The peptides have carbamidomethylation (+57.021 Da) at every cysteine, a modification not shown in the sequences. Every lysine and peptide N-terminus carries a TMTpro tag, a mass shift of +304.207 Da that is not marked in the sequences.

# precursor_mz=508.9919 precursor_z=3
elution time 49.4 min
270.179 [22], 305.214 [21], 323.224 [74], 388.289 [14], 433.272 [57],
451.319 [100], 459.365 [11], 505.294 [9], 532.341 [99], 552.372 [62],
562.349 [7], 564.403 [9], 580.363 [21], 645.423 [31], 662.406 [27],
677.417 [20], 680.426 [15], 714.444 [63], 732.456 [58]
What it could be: {"QVISLQTK": "99%"}
Modified residues: only the fixed ones
Chemical formula: C56[13C]14H123N13[15N]4O19
Monoisotopic mass: 1523.9532 Da
Intensity explained: 70%
Bonds covered: 7 of 7
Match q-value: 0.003
Ions assigned:
| m/z | ion |
|---|---|
| 451.319 | y1 |
| 532.341 | b2 |
| 714.444 | b4-H2O |
| 552.372 | y2 |
| 732.456 | b4 |
| 433.272 | b1 |
| 645.423 | b3 |
| 305.214 | cleaved tag |
| 680.426 | y3 |

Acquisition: Species sampled: Homo sapiens. Conditions of this sample: run type: fraction series; extract: whole proteome (no phospho-enrichment); tmt channels: vehicle (DMSO) or ALK inhibitor (AL1), monoculture or coculture with fibroblasts, 4 replicates each; fraction: 22. Protease: trypsin. Mass spectrometer used: Q Exactive.